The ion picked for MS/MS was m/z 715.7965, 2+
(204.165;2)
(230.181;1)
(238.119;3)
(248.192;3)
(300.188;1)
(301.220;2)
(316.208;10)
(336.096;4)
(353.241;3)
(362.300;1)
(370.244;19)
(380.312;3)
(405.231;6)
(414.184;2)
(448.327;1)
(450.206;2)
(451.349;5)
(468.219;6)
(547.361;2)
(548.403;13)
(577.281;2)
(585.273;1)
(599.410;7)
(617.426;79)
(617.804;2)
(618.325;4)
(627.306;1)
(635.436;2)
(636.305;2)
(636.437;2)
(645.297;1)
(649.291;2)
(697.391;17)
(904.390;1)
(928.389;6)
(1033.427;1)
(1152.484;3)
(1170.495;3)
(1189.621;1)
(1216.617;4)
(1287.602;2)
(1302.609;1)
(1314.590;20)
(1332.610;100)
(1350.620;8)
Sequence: R[Label:13C(6)]HES[Phospho]EEGDSHR[Label:13C(6)]
Confidence in the match: 0.90
Also possible: none close
PTMs: a heavy SILAC label on R1, phosphorylation on S4 and a heavy SILAC label on R11; Elemental formula: C39[13C]12H80N21O25P; Monoisotopic mass: 1429.5774 Da; Precursor error: +0.7 ppm; Explained intensity: 7%; Taxon: Homo sapiens; Precursor neutral mass: 1429.578 Da; Stretches of unproven order: R1-H2, E3-E6, G7-D8, S9-R11
Annotation: 300.188 b2, 405.231 y3, 577.281 y5, 627.306 b5-H3PO4, 904.390 y8-H3PO4, 928.389 b8-H3PO4, 1033.427 y9-H3PO4, 1152.484 b10-H3PO4, 1170.495 y10-H3PO4

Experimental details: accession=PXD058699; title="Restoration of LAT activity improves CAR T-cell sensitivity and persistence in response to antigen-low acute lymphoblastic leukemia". The origin of the sample is Homo sapiens. Digestion was done with trypsin. Instrument for these spectra: Q Exactive HF-X. The peak lists were processed by MaxQuant, which moves fragments of known charge to their 1+ m/z.